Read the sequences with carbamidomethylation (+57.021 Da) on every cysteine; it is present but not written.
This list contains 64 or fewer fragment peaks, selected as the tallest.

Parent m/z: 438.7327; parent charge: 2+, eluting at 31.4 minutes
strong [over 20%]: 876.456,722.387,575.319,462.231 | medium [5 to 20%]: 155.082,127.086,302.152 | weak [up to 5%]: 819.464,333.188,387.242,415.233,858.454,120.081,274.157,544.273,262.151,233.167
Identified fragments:
y2: 262.151
y3: 333.188
y4: 462.231
y5: 575.319
y6: 722.387
b2: 155.082
b3: 302.152
b4: 415.233
b5: 544.273
a2: 127.086
a3: 274.157
a4: 387.242
precursor: 876.456
F immonium: 120.081
Candidates:
  GPFLEASR - very strong
PTMs: none
Elemental formula: C39H61N11O12
Calculated monoisotopic mass: 875.4501 Da
Order not fixed by the main ion series: G1-P2, S7-R8

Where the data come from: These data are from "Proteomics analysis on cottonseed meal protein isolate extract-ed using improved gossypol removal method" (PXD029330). The sample was sourced from Gossypium hirsutum. The sample: material: cottonseed meal protein isolate; treatment: gossypol removal (phosphoric acid in ethanol). Digestion: trypsin. The data come from TripleTOF 6600.